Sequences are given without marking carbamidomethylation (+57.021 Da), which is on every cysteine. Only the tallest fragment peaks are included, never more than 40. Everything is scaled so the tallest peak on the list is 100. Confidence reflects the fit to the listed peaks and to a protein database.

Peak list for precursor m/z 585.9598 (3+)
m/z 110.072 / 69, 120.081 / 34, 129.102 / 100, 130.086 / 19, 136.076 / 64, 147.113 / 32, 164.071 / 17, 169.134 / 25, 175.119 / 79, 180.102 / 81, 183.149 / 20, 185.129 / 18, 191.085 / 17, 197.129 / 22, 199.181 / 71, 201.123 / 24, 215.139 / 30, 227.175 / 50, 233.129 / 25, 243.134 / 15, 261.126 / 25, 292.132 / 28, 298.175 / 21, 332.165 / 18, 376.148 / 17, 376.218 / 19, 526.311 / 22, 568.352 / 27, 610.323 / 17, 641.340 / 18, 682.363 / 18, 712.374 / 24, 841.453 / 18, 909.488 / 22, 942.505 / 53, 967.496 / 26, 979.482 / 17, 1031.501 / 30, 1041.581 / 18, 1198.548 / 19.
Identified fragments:
y1	175.119
y4	526.311
y5	641.340
y6	712.374
y10	1198.548
b2	227.175
a2	199.181
internal PYD	376.148
Imm-H	110.072
Imm-Y	136.076
Peptide call: ILAPYDNEQADLTHR 0.90
Modified residues: none
Calculated mass: 1754.8588 Da
Cleavages seen: 6 of 14
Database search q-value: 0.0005
Neutral mass: 1754.858 Da
Order taken from the database: A3-Y5, D6-Q9, L12-H14

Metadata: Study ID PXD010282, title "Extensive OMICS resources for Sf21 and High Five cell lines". Organisms in this study: Spodoptera frugiperda and Trichoplusia ni. Conditions of this sample: strain: Sf21; material: cells; extract: tryptic peptides, high pH reversed-phase prefractionated; method: MaxQuant Andromeda peak list, HCD FTMS. Protease used: trypsin. The peak lists were processed by MaxQuant, which moves fragments of known charge to their 1+ m/z.